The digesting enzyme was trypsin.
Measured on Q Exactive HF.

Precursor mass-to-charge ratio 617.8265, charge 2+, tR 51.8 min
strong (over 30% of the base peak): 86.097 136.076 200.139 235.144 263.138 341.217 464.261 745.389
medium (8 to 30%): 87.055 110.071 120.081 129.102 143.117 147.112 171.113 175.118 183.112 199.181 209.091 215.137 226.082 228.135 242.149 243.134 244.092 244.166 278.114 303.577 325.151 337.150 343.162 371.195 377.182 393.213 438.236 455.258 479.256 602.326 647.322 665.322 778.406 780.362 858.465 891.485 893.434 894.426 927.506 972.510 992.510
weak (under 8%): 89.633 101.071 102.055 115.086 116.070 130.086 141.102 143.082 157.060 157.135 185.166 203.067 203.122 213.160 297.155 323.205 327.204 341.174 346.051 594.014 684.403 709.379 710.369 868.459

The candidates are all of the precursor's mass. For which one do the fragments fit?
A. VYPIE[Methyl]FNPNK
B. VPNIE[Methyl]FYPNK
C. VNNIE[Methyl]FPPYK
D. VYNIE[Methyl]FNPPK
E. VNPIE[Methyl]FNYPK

Select D (VYNIE[Methyl]FNPPK).

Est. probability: 0.90
Annotation:
341.217 → y3+
86.097 → immonium L/I
235.144 → a2+
136.076 → immonium Y
263.138 → b2+
745.389 → y6+
200.139 → internal NI-CO
972.510 → y8+
377.182 → b3+
129.102 → y1-H2O+
278.114 → internal YN
602.326 → y5+
147.112 → y1+
858.465 → y7+
228.135 → internal NI
455.258 → y4+
87.055 → immonium N
244.166 → y2+
894.426 → b7+
438.236 → y4-NH3+
120.081 → immonium F
323.205 → y3-H2O+
130.086 → y1-NH3+